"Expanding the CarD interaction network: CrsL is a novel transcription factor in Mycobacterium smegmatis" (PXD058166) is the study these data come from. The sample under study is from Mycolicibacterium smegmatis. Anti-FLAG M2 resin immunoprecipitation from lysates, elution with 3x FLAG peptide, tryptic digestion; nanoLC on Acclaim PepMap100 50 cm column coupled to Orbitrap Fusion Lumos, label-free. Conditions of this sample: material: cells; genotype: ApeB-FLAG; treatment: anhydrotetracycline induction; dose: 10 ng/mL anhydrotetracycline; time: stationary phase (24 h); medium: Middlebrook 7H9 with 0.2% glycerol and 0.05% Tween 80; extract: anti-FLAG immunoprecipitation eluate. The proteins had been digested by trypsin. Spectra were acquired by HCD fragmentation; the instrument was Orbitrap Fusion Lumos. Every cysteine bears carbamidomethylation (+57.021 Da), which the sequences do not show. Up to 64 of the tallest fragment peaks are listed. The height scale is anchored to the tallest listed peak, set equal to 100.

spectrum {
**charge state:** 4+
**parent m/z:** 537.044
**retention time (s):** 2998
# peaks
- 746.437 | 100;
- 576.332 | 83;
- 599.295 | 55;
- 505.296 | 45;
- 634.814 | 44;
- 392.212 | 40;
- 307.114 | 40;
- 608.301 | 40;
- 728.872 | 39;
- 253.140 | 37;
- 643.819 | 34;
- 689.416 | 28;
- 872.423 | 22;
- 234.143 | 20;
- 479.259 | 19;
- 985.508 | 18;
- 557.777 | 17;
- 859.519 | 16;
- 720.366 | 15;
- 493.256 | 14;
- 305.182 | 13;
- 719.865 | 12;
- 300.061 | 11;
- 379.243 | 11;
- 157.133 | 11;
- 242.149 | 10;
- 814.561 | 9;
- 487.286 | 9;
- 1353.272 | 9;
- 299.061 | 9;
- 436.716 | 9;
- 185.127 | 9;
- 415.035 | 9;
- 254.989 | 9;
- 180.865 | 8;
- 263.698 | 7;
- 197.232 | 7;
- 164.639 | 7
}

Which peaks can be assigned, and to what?
234.14	y2
305.18	y3
392.21	y4
505.30	y5
576.33	y6
689.42	y7
746.44	y8
859.52	y9
379.24	b3
872.42	b8
436.72	b8++
985.51	b9
493.26	b9++
557.78	b10++
608.30	b11++
643.82	b12++
728.87	b14++
487.29	y5-H2O
599.30	b11-H2O++
634.81	b12-H2O++
719.87	b14-H2O++
720.37	b14-NH3++
157.13	internal-AL-CO
185.13	internal-AL
242.15	internal-ALG

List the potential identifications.
KHIYTN(deam)GGIETALGLALSASK - 90%